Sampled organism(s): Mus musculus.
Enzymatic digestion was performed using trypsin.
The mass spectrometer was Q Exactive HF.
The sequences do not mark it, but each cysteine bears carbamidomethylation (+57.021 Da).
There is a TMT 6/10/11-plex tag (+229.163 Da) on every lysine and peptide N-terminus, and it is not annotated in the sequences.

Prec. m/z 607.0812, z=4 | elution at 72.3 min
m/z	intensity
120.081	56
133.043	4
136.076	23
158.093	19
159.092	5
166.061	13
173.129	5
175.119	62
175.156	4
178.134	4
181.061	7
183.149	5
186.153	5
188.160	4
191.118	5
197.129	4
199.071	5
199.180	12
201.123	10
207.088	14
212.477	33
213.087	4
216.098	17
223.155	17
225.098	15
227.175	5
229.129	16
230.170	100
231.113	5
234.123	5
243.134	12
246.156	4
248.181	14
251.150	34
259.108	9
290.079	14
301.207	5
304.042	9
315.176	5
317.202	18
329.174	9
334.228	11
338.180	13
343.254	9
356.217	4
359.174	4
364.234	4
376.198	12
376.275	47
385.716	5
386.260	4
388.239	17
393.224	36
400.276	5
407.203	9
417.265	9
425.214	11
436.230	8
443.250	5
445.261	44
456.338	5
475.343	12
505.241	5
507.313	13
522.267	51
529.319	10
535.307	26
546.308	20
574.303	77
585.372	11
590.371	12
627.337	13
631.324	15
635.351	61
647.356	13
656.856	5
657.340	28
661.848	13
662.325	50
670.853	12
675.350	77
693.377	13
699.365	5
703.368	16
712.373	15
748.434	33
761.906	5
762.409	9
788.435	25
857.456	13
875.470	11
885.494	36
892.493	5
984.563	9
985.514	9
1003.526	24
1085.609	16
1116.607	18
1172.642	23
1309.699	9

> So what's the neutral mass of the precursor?
It is 2424.296 Da, since (m/z − 1.00728) × 4 gives that value.

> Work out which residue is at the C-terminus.
Arginine, i.e. R.

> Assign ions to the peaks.
120.081: imm(F); 158.093: y1-NH3; 173.129: internal IS-CO; 175.119: y1; 199.180: internal LI-CO; 201.123: internal IS; 207.088: internal HS-H2O; 216.098: internal SQ; 223.155: internal LH-CO; 225.098: internal HS; 227.175: internal LI; 229.129: y2-NH3; 230.170: whole tag; 243.134: internal IE; 246.156: y2; 251.150: internal LH; 317.202: b1; 338.180: internal LHS; 356.217: internal LIE; 364.234: internal HLI; 376.198: y3-NH3; 393.224: y3; 417.265: a2; 425.214: internal HSTV; 443.250: y7 2+; 445.261: b2; 505.241: y4-NH3; 522.267: y4; 546.308: a3; 574.303: b3; 627.337: b9 2+; 635.351: y5; 647.356: a4; 657.340: b4-H2O; 661.848: b10-H2O 2+; 670.853: b10 2+; 675.350: b4; 712.373: b11-H2O 2+; 748.434: y6; 761.906: b12-H2O 2+; 762.409: b12-H2O 2+ M+1; 788.435: b5; 857.456: b6-H2O; 875.470: b6; 885.494: y7; 984.563: y8; 985.514: b7-H2O; 1003.526: b7; 1085.609: y9; 1116.607: b8; 1172.642: y10; 1309.699: y11

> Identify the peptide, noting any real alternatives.
SQETISQLHSTVHLIEFAR
Reliability: 99%

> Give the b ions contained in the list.
b1, b2, b3, b4, b5, b6, b7, b8, b9 and b10.